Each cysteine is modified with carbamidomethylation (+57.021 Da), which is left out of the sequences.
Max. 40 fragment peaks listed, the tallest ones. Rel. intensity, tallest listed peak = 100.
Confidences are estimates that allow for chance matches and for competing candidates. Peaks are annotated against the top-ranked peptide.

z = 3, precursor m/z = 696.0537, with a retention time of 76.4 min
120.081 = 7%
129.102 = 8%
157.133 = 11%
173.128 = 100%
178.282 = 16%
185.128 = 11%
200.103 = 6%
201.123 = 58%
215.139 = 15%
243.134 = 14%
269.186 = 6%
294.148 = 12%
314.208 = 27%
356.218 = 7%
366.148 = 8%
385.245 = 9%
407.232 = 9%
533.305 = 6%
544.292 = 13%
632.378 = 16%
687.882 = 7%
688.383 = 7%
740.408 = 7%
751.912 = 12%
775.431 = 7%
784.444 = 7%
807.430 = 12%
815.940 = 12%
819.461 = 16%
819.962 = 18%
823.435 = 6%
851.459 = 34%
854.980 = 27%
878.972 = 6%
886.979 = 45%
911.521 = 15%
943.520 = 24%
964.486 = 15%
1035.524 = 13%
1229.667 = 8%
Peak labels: 294.148 is y2 | 407.232 is y3 | 544.292 is y4 | 687.882 is y11²⁺ | 751.912 is y12²⁺ | 815.940 is y13²⁺ | 851.459 is y14²⁺ | 886.979 is y15²⁺ | 943.520 is y16²⁺ | 201.123 is b2 | 314.208 is b3 | 385.245 is b4 | 129.102 is y1-H2O | 807.430 is y13-NH3²⁺ | 819.461 is y14-CH4SO²⁺ | 854.980 is y15-CH4SO²⁺ | 911.521 is y16-CH4SO²⁺ | 173.128 is a2 | 157.133 is internal LA-CO | 185.128 is internal LA | 200.103 is internal AQ | 120.081 is imm(F) | 688.383 is y11²⁺ 13C | 819.962 is y14-CH4SO²⁺ 13C
Top candidate: SLLAAQQTFVDRLVHLM(+15.99)K
Est. probability: 99%
Close rivals: nothing close
Precursor mass error: -0.6 ppm | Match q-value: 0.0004 | Protein match: Phosphatidylinositol 3-kinase catalytic subunit type 3 (PIK3C3, Q8NEB9)

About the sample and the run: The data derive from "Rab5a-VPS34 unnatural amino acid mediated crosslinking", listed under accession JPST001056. Taxonomy: Homo sapiens. The study maps where GTP-bound Rab5a binds the human VPS34 lipid kinase complex II, using a Rab5a mutant carrying the crosslinking unnatural amino acid BrCO6K at position 84. Purified VPS34 alone or complex II was incubated with Rab5a-GTP-BrCO6K. The crosslinked gel band near 126 kDa from each reaction was analysed by LC-MS/MS to identify crosslinked residues. Recorded for this sample: material: SDS-PAGE gel band of crosslinked product (~126 kDa); treatment: crosslinking with Rab5a(Q79L)-GTP carrying BrCO6K at position 84; crosslinking partner: VPS34 complex II. Protein cleavage by trypsin. Note that the instrument was Orbitrap Fusion Lumos.